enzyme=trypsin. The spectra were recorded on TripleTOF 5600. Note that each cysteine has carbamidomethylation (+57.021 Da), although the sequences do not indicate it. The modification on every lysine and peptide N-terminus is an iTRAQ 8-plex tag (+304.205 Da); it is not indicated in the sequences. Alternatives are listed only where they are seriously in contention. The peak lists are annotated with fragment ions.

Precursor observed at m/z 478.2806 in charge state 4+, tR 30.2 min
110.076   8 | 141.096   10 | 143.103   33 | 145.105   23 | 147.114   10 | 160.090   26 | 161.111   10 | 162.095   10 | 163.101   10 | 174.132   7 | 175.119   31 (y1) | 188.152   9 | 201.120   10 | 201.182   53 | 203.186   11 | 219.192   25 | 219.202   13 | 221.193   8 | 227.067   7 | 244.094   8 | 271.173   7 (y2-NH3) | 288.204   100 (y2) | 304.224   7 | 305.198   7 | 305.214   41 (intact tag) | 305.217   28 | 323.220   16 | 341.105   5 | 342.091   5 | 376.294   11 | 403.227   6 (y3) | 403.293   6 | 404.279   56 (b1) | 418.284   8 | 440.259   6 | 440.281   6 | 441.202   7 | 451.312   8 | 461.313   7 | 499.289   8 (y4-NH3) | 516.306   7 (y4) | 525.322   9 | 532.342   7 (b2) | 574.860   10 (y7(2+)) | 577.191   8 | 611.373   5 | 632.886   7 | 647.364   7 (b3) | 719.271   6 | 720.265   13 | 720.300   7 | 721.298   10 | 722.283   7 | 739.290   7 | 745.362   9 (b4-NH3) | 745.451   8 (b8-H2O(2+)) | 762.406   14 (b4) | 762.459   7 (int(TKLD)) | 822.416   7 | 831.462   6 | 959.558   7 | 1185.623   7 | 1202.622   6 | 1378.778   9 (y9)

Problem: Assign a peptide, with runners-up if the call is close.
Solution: VQDDVTKLDLR (very high)

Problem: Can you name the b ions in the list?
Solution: b1, b2, b3 and b4.